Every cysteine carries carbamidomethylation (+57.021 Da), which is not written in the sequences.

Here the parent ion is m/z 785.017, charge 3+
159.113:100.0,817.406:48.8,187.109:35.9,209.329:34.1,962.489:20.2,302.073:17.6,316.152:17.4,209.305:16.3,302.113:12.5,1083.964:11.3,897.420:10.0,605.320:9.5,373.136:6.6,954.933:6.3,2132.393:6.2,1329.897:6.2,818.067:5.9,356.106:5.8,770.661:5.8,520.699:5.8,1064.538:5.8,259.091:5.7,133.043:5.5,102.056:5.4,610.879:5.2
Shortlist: {"SVEEDCPSTSDAIELDGSEKGK": "fairly high, 90%"}
PTMs: only the fixed ones | Molecular formula: C94H153N25O43S | Theoretical neutral mass: 2352.0275 Da | Intensity explained: 64% | Backbone bonds with an ion: 6 of 21 | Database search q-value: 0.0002
Peak assignments: 102.056 -> immonium E; 133.043 -> immonium C(cam); 159.113 -> a_2; 187.109 -> b_2; 316.152 -> b_3; 817.406 -> y_16^2+; 897.420 -> y_17^2+; 954.933 -> y_18^2+; 962.489 -> y_9; 1083.964 -> y_20^2+

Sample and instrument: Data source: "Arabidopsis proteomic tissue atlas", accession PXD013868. The sample was sourced from Arabidopsis thaliana. Conditions of this sample: strain: Columbia-0; genotype: wild type. Digest: trypsin. Peptides were fragmented with HCD and the spectra were recorded on Q Exactive HF.